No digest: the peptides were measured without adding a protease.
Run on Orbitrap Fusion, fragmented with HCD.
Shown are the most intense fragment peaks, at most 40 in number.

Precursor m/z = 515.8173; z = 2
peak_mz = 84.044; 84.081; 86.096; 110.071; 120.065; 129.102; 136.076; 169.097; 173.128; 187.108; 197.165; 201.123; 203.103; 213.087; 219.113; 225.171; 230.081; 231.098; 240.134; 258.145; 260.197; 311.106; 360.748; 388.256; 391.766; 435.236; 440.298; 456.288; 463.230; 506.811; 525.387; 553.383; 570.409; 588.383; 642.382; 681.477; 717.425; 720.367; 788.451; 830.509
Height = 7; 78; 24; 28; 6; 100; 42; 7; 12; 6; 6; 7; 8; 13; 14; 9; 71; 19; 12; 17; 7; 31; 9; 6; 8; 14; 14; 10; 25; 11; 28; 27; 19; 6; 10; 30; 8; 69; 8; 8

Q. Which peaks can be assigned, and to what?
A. 120.07 = y1 +T, 440.30 = b4, 553.38 = b5 +I, 681.48 = b6 +K, 391.77 = b7++ +T, 456.29 = b8++ +E, 231.10 = y2-H2O, 525.39 = a5, 506.81 = precursor-H2O++, 84.04 = immonium E-H2O, 84.08 = immonium K-NH3, 86.10 = immonium L/I

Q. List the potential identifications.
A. RLLGIKTET (99%)

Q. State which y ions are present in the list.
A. y1.